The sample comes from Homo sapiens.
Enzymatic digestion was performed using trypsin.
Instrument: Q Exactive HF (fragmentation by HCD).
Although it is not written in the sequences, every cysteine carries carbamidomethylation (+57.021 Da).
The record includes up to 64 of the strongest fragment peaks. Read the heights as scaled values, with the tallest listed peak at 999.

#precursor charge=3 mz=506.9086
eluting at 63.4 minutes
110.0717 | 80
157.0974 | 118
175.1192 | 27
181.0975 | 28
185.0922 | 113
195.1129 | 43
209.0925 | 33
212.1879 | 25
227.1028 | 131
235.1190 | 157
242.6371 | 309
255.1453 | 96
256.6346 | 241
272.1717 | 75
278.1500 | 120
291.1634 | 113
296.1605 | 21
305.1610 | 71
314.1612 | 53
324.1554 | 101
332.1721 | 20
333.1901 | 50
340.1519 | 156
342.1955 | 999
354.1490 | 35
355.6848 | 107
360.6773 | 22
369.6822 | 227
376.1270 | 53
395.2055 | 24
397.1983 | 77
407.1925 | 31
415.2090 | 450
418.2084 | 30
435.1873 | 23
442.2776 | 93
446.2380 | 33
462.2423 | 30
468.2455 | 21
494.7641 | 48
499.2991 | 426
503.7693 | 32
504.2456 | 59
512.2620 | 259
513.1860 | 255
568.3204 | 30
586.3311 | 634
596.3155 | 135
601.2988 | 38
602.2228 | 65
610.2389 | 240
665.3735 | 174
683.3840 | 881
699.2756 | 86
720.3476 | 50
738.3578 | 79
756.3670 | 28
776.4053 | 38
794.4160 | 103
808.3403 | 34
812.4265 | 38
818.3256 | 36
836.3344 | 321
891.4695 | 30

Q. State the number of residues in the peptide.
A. It contains 14 residues.

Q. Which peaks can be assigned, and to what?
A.
y1 +R: 175.1192
y2 +P: 272.1717
y4 +GL: 442.2776
y5 +G: 499.2991
y6 +S: 586.3311
y7 +P: 683.3840
y7++: 342.1955
y8 +E: 812.4265
y10++ +PP: 503.7693
b2 +HP: 235.1190
b3 +P: 332.1721
b4 +T(ph): 513.1860
b5 +P: 610.2389
b6++ +P: 354.1490
b7 +E: 836.3344
y2-NH3: 255.1453
y6-H2O: 568.3204
y7-H2O: 665.3735
y7-H2O++: 333.1901
y8-H2O: 794.4160
y9-H2O: 891.4695
y9-H2O++: 446.2380
y10-H2O++: 494.7641
b3-H2O: 314.1612
b4-H3PO4: 415.2090
b5-H3PO4: 512.2620
b5-H3PO4++: 256.6346
b6-H3PO4++: 305.1610
b7-H3PO4: 738.3578
b7-H2O: 818.3256
b7-H3PO4++: 369.6822
b8-H3PO4++: 418.2084
a7: 808.3403
internal-PS-CO: 157.0974
internal-PS: 185.0922
internal-PP: 195.1129
internal-PE-H2O: 209.0925
internal-PE: 227.1028
internal-PPE: 324.1554
internal-PPT(ph): 376.1270
internal-PT(ph)PPE: 602.2228
internal-PPT(ph)PPE: 699.2756
immonium H: 110.0717

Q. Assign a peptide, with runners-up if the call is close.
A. {"HPPT(ph)PPEPSGGLPR": 0.99}

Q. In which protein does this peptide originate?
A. Gamma-aminobutyric acid type B receptor subunit 1 (GABBR1, Q9UBS5), residues 927 to 940.

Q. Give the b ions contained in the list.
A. b2, b3, b4, b5, b6 and b7.